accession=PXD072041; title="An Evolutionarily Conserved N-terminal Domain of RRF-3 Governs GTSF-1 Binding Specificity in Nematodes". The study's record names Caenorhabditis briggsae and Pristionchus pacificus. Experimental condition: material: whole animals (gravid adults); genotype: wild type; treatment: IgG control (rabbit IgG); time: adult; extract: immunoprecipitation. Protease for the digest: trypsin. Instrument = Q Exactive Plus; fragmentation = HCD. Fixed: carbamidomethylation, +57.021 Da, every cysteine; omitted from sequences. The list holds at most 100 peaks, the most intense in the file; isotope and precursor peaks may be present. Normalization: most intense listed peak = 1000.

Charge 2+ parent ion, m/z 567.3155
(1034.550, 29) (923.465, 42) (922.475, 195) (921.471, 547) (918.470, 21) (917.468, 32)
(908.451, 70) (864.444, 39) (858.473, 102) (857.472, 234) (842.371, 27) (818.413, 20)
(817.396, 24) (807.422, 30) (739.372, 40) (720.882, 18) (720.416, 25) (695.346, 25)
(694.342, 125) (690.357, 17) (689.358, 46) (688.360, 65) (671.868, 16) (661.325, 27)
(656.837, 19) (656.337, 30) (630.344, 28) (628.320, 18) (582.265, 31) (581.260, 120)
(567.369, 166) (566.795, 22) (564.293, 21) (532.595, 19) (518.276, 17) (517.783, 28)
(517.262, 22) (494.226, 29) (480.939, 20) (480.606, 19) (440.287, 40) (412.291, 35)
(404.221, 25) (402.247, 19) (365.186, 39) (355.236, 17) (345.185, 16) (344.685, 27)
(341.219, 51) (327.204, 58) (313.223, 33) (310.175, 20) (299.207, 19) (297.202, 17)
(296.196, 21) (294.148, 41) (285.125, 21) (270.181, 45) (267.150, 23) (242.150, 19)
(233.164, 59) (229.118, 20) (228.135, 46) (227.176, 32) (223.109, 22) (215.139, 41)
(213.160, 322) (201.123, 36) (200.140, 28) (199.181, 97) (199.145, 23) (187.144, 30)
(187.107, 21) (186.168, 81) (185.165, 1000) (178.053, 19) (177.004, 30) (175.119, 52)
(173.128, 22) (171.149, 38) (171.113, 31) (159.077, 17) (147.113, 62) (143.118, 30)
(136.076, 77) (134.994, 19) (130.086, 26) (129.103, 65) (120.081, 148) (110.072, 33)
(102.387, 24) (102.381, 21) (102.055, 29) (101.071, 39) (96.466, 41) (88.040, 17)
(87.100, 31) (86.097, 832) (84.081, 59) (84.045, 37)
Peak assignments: imm E-H2O 84.05, imm K-NH3 84.08, imm L/I 86.10, imm L/I isotope 87.10, imm E 102.06, y(1)-H2O+ 129.10, y(1)-NH3+ 130.09, internal-IG-CO 143.12, y(1)+ 147.11, internal-IG 171.11, internal-IS-CO 173.13, a(2)+ 185.17, a(2)+ isotope 186.17, internal-LI-CO 199.18, internal-IS 201.12, b(2)+ 213.16, internal-LI 227.18, internal-IGG 228.14, b(3)+ 270.18, y(2)+ 294.15, a(4)+ 299.21, b(4)+ 327.20, internal-IGGL 341.22, y(3)+ 365.19, y(7)++ 404.22, a(5)+ 412.29, b(5)+ 440.29, y(4)+ 494.23, y(5)-CH4SO+ 517.26, y(10)++ 517.78, y(5)+ 581.26, y(5)+ isotope 582.27, y(6)-CH4SO+ 630.34, y(6)+ 694.34, y(6)+ isotope 695.35, y(7)+ 807.42, y(9)-CH4SO+ 857.47, y(9)-CH4SO+ isotope 858.47, y(8)+ 864.44, y(9)+ 921.47, y(9)+ isotope 922.48, y(10)+ 1034.55
ID: VIGGLISEAM(ox)K [near certain, 99%]
Chemical formula: C49H88N12O16S | Theoretical neutral mass: 1132.6162 Da | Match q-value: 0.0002 | From protein: Heat shock protein 60 (WBGene00115030, A0A8R1YK42) | Location: 175-185 | Measured neutral mass: 1132.616 Da | Residues whose order the peaks leave open: none